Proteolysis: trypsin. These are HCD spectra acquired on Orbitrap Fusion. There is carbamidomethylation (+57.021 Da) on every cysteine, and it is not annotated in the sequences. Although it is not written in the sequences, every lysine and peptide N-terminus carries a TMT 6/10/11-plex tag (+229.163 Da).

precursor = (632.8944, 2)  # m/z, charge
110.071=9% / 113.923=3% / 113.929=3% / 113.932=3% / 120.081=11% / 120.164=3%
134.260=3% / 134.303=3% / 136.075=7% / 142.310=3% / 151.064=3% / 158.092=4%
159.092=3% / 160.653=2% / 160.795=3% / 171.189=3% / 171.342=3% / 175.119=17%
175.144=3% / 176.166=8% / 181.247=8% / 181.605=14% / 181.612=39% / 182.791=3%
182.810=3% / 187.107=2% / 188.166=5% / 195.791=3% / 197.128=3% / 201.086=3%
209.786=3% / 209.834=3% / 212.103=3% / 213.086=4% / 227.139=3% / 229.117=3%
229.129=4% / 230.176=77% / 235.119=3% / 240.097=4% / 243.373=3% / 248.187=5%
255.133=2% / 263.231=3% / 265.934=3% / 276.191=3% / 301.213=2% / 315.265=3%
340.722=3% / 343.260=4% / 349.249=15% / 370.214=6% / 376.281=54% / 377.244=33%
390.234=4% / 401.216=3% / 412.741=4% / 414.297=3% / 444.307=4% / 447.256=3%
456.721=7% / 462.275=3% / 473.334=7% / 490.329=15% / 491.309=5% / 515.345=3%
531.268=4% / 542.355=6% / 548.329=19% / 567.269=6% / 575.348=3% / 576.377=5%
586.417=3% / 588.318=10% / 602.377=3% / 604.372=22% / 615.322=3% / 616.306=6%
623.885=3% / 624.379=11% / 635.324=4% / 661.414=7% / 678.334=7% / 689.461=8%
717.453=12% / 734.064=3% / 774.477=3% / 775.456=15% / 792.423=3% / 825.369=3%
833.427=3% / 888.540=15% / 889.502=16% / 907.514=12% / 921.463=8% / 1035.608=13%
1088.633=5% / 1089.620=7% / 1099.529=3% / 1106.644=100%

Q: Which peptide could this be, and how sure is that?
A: FLNIGDK (very strong, 99%)

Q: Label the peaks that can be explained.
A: [(120.081, "imm(F)"), (349.249, "a1"), (376.281, "y1"), (377.244, "b1"), (490.329, "b2"), (491.309, "y2"), (548.329, "y3"), (576.377, "a3"), (604.372, "b3"), (623.885, "parent-H2O^2"), (624.379, "parent-NH3^2"), (661.414, "y4"), (689.461, "a4"), (717.453, "b4"), (774.477, "b5"), (775.456, "y5"), (888.540, "y6"), (889.502, "b6")]

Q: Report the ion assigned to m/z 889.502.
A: The peak at m/z 889.502 is b6: the first 6 residues (FLNIGD), charge 1+.

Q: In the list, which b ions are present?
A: b1, b2, b3, b4, b5 and b6.

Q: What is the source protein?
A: Pyruvate kinase II (pykA, P21599), residues 87 to 93.